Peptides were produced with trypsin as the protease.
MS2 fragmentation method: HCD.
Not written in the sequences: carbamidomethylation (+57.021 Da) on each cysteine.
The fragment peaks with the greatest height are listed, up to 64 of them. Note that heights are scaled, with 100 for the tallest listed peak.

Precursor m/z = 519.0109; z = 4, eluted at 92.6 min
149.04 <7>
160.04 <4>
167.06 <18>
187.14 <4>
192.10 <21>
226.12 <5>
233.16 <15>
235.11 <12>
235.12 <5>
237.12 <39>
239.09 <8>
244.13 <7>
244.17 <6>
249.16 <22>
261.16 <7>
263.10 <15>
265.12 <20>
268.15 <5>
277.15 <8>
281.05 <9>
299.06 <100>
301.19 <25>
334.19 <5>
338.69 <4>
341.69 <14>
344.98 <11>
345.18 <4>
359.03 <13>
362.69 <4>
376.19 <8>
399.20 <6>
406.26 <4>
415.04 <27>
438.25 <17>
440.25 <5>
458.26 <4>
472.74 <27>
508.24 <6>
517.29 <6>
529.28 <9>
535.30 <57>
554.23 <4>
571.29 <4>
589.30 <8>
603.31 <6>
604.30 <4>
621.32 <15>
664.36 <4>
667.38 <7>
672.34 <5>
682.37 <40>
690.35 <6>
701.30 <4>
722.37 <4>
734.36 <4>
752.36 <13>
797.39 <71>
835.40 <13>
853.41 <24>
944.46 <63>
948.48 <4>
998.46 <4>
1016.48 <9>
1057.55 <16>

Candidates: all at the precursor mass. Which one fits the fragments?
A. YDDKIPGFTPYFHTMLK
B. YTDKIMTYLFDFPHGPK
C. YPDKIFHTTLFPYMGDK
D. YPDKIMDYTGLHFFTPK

Chosen: B (YTDKIMTYLFDFPHGPK). How many b and y ions does each candidate match? 0 for A, 19 for B, 1 for C and 1 for D.

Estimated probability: 0.99
Matched peaks:
int. LF-CO 233.16
int. FD-CO 235.11
int. PH 235.12
a2 237.12
int. DK 244.13
y2 244.17
int. YL-CO 249.16
int. LF 261.16
int. FD 263.10
b2 265.12
y5^2+ 268.15
int. YL 277.15
y3 301.19
y6^2+ 341.69
int. TDK 345.18
int. LFD 376.19
y7^2+ 399.20
y4 438.25
int. TDKI 458.26
y8^2+ 472.74
b4 508.24
y9^2+ 529.28
y5 535.30
b5-H2O 603.31
b5 621.32
y6 682.37
b6-H2O 734.36
b6 752.36
y7 797.39
b7-H2O 835.40
b7 853.41
y8 944.46
b8-H2O 998.46
b8 1016.48
y9 1057.55